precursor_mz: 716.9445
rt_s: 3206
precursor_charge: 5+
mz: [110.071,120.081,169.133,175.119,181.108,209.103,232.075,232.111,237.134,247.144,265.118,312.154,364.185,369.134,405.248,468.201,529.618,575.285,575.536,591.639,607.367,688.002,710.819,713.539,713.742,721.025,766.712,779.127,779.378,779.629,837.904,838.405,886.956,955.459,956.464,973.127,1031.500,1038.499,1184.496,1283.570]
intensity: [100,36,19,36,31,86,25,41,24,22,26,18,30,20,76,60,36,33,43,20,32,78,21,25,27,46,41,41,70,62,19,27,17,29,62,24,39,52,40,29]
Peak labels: 175.119 y1, 607.367 y10++, 405.248 y10+++, 529.618 y13+++, 886.956 y15++, 591.639 y15+++, 1031.500 y18++, 688.002 y18+++, 721.025 y19+++, 766.712 y20+++, 973.127 y25+++, 1038.499 y27+++, 209.103 b2, 369.134 b3, 468.201 b4, 1184.496 b10, 1283.570 b11, 710.819 b12++, 181.108 a2, 713.539 parent-NH3^5, 232.075 internal AC[+57.0215], 237.134 internal VH, 312.154 internal PVD, 110.071 imm H, 120.081 imm F, 713.742 parent-NH3^5 iso1
Leading candidate: HAC[+57.0215]VPVDFEEVHVSSN[+0.9840]ADEEDIRNAIMAIRR
Reliability: very likely, 85%
Other possibilities: none close
Formula: C150H238N46O52S2
Monoisotopic mass: 3579.6835 Da
Precursor mass error: +0.7 ppm
Intensity explained: 66%
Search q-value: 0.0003
Protein: Isocitrate dehydrogenase [NAD] subunit gamma, mitochondrial (IDH3G, P51553)
Residues: 79-109
Organism: Homo sapiens
Neutral mass: 3579.686 Da
Order taken from the database: H1-A2, P5-V6, D7-E10, S14-N16, A17-D18, E19-D21, I22-R30

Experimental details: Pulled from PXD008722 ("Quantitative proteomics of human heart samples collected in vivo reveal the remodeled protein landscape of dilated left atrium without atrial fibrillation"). Sample organism: Homo sapiens. Experimental condition: material: right atrium biopsy; clinical group: mitral valve regurgitation; fraction: 3. The proteins had been digested by trypsin. The instrument in this experiment was Q Exactive; ions were fragmented by HCD.